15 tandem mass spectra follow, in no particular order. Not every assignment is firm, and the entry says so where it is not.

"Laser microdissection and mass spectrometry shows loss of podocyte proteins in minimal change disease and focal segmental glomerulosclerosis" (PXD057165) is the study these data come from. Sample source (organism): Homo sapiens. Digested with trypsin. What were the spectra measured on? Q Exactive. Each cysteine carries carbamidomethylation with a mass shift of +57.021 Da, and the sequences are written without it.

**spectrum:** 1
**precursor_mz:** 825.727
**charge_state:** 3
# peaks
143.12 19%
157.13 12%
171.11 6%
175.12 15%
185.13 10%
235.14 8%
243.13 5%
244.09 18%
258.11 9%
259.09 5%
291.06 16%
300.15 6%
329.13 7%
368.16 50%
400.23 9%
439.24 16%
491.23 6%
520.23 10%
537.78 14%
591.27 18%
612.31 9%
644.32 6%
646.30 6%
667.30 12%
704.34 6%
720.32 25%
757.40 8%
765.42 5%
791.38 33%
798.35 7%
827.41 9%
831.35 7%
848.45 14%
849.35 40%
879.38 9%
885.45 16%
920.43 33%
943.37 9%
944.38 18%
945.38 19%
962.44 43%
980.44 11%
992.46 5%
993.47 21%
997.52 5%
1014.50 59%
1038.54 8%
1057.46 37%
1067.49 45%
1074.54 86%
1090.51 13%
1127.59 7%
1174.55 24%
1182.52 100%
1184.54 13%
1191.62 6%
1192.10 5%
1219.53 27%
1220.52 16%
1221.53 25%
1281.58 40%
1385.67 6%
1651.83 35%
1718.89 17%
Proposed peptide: K[Methyl]MQQNIQELEEQLEEEESAR, probability 90%
Theoretical neutral mass: 2474.1595 Da | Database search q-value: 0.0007 | Precursor neutral mass: 2474.159 Da
Marked peaks: 175.12 -> y1; 591.27 -> y5; 644.32 -> b5; 720.32 -> y6; 757.40 -> b6; 831.35 -> y7-H2O; 849.35 -> y7; 885.45 -> b7; 962.44 -> y8; 1014.50 -> b8; 1090.51 -> y9; 1127.59 -> b9; 1219.53 -> y10; 1385.67 -> b11

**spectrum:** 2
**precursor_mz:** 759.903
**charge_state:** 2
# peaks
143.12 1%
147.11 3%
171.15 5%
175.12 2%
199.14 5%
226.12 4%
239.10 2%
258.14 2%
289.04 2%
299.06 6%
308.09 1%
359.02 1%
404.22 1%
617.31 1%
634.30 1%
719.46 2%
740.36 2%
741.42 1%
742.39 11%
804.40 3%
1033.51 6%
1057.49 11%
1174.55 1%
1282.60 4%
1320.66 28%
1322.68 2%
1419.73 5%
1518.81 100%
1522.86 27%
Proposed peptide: VVSSIEQK[Methyl]TEGAEK, probability 65%; VVSSIE[Methyl]QKTEGAEK, probability 20%
The doubt is over which residue is modified.
Precursor neutral mass: 1517.791 Da
Marked peaks, taking the likeliest candidate: 147.11 -> y1; 171.15 -> a2; 199.14 -> b2; 258.14 -> y2-H2O; 404.22 -> y4; 617.31 -> y11 2+; 634.30 -> y6; 1033.51 -> y9; 1320.66 -> y12; 1419.73 -> y13

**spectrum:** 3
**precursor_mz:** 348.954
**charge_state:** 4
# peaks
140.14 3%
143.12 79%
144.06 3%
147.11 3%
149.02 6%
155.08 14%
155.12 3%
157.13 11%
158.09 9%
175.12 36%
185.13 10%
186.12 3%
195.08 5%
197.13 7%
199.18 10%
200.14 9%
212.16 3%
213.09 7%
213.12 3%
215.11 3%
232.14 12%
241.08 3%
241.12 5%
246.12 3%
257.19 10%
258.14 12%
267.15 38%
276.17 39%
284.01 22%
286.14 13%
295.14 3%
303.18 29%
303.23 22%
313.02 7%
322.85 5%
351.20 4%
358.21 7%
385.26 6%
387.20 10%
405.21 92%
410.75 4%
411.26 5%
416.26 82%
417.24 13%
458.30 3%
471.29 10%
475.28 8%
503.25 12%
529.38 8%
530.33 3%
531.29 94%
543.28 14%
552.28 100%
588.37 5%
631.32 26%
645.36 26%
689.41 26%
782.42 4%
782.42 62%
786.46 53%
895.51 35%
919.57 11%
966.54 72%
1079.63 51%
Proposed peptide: EAILAIHK[Methyl]EAQR, probability 90%
Theoretical neutral mass: 1391.7885 Da | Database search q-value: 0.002 | Precursor neutral mass: 1391.787 Da
Marked peaks: 158.09 -> y1-NH3; 175.12 -> y1; 303.18 -> y2; 322.85 -> y8 3+; 503.25 -> y4; 645.36 -> y5; 782.42 -> y6; 895.51 -> y7; 966.54 -> y8; 1079.63 -> y9

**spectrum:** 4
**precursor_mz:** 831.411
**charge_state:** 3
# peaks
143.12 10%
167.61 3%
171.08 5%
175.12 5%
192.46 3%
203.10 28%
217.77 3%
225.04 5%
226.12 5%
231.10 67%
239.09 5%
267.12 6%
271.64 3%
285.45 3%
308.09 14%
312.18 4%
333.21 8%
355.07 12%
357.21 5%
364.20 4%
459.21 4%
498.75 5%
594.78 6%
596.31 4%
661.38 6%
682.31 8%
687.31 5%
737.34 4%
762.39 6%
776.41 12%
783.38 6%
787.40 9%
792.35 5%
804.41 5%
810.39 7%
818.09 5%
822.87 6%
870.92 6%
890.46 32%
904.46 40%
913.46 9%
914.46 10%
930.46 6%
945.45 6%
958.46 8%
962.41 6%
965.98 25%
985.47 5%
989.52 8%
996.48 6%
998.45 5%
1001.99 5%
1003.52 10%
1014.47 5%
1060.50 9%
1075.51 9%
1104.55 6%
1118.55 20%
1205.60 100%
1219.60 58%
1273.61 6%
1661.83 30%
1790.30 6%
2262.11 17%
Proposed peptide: TEIDK[Methyl]PSQM[Oxidation]QVTDVQDNSISVK, probability 80%
Precursor neutral mass: 2491.211 Da
Marked peaks: 203.10 -> a2; 231.10 -> b2; 333.21 -> y3; 459.21 -> b4; 594.78 -> b10 2+; 687.31 -> int. PSQM[Oxidation]QV; 762.39 -> y7; 890.46 -> y8; 913.46 -> b8; 914.46 -> b8 M+1; 989.52 -> y9; 1060.50 -> b9; 1104.55 -> y10; 1205.60 -> y11; 2262.11 -> y20

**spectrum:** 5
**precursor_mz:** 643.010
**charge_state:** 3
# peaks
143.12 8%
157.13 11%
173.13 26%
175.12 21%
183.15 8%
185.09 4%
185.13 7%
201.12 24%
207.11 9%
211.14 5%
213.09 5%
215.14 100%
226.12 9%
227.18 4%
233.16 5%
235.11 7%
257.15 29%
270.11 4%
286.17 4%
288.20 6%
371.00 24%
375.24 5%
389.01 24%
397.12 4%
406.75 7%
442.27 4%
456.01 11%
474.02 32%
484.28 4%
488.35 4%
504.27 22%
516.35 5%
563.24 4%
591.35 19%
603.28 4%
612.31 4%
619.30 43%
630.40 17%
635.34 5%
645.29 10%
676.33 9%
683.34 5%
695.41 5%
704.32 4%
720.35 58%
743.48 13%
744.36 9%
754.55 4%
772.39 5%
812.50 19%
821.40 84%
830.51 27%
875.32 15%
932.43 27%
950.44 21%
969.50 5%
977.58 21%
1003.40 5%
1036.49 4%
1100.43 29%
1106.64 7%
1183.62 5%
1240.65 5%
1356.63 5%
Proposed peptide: none found
Precursor neutral mass: 1926.008 Da

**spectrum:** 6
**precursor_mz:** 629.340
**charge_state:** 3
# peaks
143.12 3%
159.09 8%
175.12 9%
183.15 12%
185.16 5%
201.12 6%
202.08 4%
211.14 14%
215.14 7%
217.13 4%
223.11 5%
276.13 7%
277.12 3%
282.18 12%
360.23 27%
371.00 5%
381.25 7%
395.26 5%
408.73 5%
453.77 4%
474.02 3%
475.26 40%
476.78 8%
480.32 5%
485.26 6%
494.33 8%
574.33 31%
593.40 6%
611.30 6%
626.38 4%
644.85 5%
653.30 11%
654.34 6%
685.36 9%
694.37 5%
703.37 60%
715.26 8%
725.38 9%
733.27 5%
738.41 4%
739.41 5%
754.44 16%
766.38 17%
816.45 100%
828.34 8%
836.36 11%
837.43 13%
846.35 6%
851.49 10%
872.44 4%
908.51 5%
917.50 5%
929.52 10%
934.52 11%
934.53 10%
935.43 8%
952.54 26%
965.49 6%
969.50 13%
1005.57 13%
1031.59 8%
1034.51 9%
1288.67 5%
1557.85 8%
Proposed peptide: K[Methyl]ALEGLQYPFAVTSYGK, probability 35%
Precursor neutral mass: 1884.998 Da
Marked peaks: 485.26 -> y9 2+; 626.38 -> b6; 654.34 -> y6; 725.38 -> y7; 754.44 -> b7; 872.44 -> y8; 917.50 -> b8; 969.50 -> y9

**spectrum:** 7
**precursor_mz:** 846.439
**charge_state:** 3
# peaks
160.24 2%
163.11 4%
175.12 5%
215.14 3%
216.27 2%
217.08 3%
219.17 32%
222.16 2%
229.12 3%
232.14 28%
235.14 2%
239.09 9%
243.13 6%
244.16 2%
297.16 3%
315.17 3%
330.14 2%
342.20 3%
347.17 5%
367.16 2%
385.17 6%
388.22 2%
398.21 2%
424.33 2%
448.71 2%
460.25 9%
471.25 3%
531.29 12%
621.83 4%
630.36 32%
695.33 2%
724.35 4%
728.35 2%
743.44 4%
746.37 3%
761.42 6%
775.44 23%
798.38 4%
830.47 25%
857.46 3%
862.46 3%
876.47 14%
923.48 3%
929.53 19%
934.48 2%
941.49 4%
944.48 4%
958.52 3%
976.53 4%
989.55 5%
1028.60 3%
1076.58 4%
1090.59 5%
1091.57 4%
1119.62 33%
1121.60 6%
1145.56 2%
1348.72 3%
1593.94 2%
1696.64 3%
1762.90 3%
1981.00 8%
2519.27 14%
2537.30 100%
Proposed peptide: TDVNKIEEFLEETLTPEK[Methyl]YPK, probability 30%; TDVNKIEEFLEETLTPE[Methyl]KYPK, probability 10%
The doubt is over which residue is modified.
Precursor neutral mass: 2536.295 Da
Marked peaks, taking the likeliest candidate: 217.08 -> b2; 244.16 -> y2; 388.22 -> y6 2+; 724.35 -> b12 2+; 775.44 -> y6; 876.47 -> y7; 989.55 -> y8; 1348.72 -> y11; 1762.90 -> b15; 2537.30 -> prec

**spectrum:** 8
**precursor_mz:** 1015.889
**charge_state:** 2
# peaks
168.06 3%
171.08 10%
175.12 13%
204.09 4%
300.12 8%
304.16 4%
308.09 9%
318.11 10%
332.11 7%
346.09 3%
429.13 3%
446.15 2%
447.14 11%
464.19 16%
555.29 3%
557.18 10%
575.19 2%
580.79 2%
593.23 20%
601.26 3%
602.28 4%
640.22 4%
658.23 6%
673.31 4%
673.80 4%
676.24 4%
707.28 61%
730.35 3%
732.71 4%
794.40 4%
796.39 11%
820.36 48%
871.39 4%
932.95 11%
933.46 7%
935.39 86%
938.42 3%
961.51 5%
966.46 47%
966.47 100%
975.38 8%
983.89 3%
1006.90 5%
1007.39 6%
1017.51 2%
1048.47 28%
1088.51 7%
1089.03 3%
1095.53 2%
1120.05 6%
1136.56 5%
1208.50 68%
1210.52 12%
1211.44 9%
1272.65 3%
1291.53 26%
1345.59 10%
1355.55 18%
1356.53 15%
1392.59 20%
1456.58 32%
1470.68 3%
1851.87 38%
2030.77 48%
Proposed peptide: TN[Deamidated]DDQTM[Oxidation]CLDINECER, probability 98%
Theoretical neutral mass: 2029.7663 Da | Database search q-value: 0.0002 | Precursor neutral mass: 2029.763 Da
Marked peaks: 175.12 -> y1; 304.16 -> y2; 332.11 -> b3; 346.09 -> int. N[Deamidated]DD; 429.13 -> b4-H2O; 447.14 -> b4; 464.19 -> y3; 557.18 -> b5-H2O; 575.19 -> b5; 593.23 -> y4; 658.23 -> b6-H2O; 676.24 -> b6; 707.28 -> y5; 820.36 -> y6; 935.39 -> y7; 983.89 -> prec-CH4SO 2+; 1007.39 -> prec-NH3 2+; 1048.47 -> y8; 1208.50 -> y9; 1291.53 -> y10-CH4SO; 1355.55 -> y10; 1392.59 -> y11-CH4SO; 1456.58 -> y11; 2030.77 -> prec

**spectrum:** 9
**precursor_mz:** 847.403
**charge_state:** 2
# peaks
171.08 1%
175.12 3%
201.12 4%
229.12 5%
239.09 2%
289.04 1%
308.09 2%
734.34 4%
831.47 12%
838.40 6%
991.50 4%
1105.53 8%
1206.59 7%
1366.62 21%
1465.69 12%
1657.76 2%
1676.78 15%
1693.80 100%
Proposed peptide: EVVCTNCPTGTTGK[Methyl]R, probability 80%
Precursor neutral mass: 1692.791 Da
Marked peaks: 175.12 -> y1; 201.12 -> a2; 229.12 -> b2; 831.47 -> y8; 838.40 -> prec-H2O 2+; 991.50 -> y9; 1105.53 -> y10; 1206.59 -> y11; 1366.62 -> y12; 1465.69 -> y13; 1693.80 -> prec

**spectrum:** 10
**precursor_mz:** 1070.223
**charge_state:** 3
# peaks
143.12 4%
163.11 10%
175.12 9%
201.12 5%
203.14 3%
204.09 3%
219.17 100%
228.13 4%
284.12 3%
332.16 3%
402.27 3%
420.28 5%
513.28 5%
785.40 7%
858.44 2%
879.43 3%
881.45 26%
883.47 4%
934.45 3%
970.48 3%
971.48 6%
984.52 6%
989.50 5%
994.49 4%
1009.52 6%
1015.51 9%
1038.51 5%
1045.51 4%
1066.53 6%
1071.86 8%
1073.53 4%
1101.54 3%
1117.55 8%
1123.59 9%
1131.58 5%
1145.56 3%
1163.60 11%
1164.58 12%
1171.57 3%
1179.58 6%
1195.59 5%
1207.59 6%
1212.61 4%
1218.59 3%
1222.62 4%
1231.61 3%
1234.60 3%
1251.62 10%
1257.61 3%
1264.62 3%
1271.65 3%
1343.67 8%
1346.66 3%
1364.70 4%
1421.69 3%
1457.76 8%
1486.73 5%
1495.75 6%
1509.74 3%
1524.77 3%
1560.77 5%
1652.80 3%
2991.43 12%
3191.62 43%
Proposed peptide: EVK[Methyl]GDLENAFLNLVQCIQNKPLYFADR, probability 20%; E[Methyl]VKGDLENAFLNLVQCIQNKPLYFADR, probability 5%; EVKGDLE[Methyl]NAFLNLVQCIQNKPLYFADR, probability 5%; EVKGD[Methyl]LENAFLNLVQCIQNKPLYFADR, probability 5%
The doubt is over which residue is modified.
Precursor neutral mass: 3207.647 Da
Marked peaks, taking the likeliest candidate: 175.12 -> y1; 201.12 -> a2; 785.40 -> b7; 881.45 -> y7; 970.48 -> b9; 1117.55 -> b10; 1123.59 -> y9; 1164.58 -> b20 2+; 1212.61 -> y20 2+; 1234.60 -> y10-NH3; 1251.62 -> y10; 1364.70 -> y11; 1457.76 -> b13; 1524.77 -> y12; 1652.80 -> y13

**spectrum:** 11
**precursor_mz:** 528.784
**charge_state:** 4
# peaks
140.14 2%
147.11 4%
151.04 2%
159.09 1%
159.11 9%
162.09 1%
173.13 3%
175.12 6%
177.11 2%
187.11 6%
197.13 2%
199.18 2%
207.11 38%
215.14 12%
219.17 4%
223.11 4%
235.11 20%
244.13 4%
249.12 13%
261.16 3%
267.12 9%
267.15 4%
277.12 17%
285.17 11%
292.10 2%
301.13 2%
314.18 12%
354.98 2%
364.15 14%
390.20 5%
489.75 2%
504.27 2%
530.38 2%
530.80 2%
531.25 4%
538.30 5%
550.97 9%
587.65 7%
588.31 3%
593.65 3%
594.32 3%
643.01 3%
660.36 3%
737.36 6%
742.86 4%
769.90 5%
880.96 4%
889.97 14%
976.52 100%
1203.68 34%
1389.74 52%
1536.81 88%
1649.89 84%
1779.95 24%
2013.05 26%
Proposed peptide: VSFELFADKVPK[Methyl]TAENFR, probability 85%
Theoretical neutral mass: 2111.1051 Da | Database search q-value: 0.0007 | Precursor neutral mass: 2111.107 Da
Marked peaks: 159.11 -> a2; 175.12 -> y1; 187.11 -> b2; 197.13 -> int. VP; 207.11 -> int. SF-CO; 235.11 -> int. SF; 244.13 -> int. DK; 249.12 -> int. FE-CO; 261.16 -> int. LF; 277.12 -> int. FE; 364.15 -> int. SFE; 390.20 -> int. FEL; 538.30 -> y9 2+; 593.65 -> y15 3+; 737.36 -> y6; 880.96 -> y15-H2O 2+; 889.97 -> y15 2+; 976.52 -> y8; 1203.68 -> y10; 1389.74 -> y12; 1536.81 -> y13; 1649.89 -> y14; 2013.05 -> y17

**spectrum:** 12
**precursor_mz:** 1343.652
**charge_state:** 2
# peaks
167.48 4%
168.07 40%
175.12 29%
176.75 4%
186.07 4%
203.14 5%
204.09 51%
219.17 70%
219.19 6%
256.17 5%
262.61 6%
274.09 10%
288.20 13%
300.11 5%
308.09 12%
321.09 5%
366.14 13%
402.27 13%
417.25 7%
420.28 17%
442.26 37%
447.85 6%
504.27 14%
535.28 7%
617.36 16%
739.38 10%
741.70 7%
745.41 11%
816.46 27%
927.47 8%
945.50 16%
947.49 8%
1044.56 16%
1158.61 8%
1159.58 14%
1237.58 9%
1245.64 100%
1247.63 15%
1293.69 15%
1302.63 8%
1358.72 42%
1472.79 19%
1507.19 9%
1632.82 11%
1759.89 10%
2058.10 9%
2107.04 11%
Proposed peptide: YSSQLAQ[Deamidated]M[Oxidation]QCLISNVEAQLSEIR isolated at M+1, probability 40%; YSSQLAQM[Oxidation]QCLISNVEAQLSEIR isolated at M+2, probability 25%; YSSQ[Deamidated]LAQM[Oxidation]QCLISNVEAQLSEIR isolated at M+1, probability 15%; YSSQLAQM[Oxidation]Q[Deamidated]CLISNVEAQLSEIR isolated at M+1, probability 5%
Deamidation and a 13C precursor both add about 1 Da.
Precursor neutral mass: 2685.289 Da (M+1 peak)
Marked peaks, taking the likeliest candidate: 175.12 -> y1; 288.20 -> y2; 417.25 -> y3; 504.27 -> y4; 617.36 -> y5; 745.41 -> y6; 816.46 -> y7; 945.50 -> y8; 1044.56 -> y9; 1158.61 -> y10; 1245.64 -> y11; 1358.72 -> y12; 1759.89 -> y15; 2107.04 -> y18

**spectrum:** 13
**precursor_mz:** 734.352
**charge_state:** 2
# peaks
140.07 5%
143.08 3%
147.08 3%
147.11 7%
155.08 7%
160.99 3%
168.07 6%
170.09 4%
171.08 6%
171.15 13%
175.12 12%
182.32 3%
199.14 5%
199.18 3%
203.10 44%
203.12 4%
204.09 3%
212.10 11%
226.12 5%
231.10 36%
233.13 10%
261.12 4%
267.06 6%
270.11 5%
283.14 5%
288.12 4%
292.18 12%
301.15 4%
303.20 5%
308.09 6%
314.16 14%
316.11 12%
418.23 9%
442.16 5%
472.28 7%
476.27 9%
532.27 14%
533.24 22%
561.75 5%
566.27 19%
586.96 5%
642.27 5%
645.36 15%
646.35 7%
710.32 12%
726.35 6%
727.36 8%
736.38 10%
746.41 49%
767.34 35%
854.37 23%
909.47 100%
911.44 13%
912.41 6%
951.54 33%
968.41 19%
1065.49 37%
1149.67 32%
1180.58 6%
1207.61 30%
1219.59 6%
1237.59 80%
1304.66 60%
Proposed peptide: TEGDGVYTLNDK[Formyl]K, probability 90%
Theoretical neutral mass: 1466.6889 Da | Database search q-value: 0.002 | Precursor neutral mass: 1466.689 Da
Marked peaks: 147.11 -> y1; 203.10 -> a2; 231.10 -> b2; 270.11 -> b3-H2O; 288.12 -> b3; 303.20 -> y2; 418.23 -> y3; 442.16 -> b5-H2O; 532.27 -> y4; 645.36 -> y5; 746.41 -> y6; 909.47 -> y7; 1180.58 -> y10; 1219.59 -> y11-H2O; 1237.59 -> y11

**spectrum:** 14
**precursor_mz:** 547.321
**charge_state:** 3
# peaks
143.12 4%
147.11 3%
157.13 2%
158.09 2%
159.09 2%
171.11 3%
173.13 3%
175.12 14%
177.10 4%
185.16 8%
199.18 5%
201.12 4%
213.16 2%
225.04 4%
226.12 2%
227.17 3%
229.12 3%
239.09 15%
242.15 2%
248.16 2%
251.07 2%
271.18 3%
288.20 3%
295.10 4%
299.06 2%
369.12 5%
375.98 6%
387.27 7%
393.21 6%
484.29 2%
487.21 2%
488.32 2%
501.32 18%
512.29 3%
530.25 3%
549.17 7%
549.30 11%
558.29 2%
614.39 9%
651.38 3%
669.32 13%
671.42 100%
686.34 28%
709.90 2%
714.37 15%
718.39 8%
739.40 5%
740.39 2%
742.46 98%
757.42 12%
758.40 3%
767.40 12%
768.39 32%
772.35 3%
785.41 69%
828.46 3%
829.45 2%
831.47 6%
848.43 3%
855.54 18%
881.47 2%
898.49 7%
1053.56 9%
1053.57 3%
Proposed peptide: QATK[Methyl]DAGVIAGLNVLR, probability 65%; QATKD[Methyl]AGVIAGLNVLR, probability 20%
The doubt is over which residue is modified.
Precursor neutral mass: 1638.941 Da
Marked peaks, taking the likeliest candidate: 143.12 -> int. GL-CO; 158.09 -> y1-NH3; 171.11 -> int. GL; 175.12 -> y1; 185.16 -> int. VI-CO; 213.16 -> int. VI; 242.15 -> int. IAG; 271.18 -> y2-NH3; 288.20 -> y2; 387.27 -> y3; 393.21 -> b8 2+; 484.29 -> y4-NH3; 501.32 -> y4; 558.29 -> b5; 614.39 -> y5; 669.32 -> b7-NH3; 671.42 -> y6; 686.34 -> b7; 742.46 -> y7; 757.42 -> a8; 767.40 -> b8-H2O; 768.39 -> b8-NH3; 785.41 -> b8; 855.54 -> y8; 881.47 -> b9-NH3; 898.49 -> b9

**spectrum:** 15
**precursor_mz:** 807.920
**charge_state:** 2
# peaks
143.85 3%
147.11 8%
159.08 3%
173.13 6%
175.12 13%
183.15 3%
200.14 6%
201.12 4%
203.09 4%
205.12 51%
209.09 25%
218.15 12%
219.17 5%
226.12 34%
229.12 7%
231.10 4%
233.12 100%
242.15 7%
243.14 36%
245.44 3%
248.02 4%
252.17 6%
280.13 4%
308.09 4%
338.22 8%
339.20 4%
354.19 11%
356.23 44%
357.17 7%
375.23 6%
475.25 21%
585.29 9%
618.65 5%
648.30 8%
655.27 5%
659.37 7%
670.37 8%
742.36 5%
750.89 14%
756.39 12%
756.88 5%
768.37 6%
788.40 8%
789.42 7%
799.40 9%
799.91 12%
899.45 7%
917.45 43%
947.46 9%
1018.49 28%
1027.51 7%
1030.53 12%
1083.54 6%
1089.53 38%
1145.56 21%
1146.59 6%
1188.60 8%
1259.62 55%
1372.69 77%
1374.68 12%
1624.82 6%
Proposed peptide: NKLNDLEEALQ[Deamidated]QAK, probability 50%; NKLNDLEEALQQ[Deamidated]AK, probability 45%
The doubt is over which residue is modified.
Precursor neutral mass: 1613.825 Da
Marked peaks, taking the likeliest candidate: 147.11 -> y1; 200.14 -> y2-H2O; 201.12 -> y2-NH3; 218.15 -> y2; 226.12 -> b2-NH3; 229.12 -> int. DL; 243.14 -> b2; 338.22 -> b3-H2O; 339.20 -> b3-NH3; 356.23 -> b3; 475.25 -> y4; 585.29 -> b5; 659.37 -> y6; 750.89 -> y13 2+; 788.40 -> y7; 799.40 -> prec-NH3 2+; 899.45 -> y8-H2O; 917.45 -> y8; 1027.51 -> b9; 1030.53 -> y9; 1145.56 -> y10; 1259.62 -> y11; 1372.69 -> y12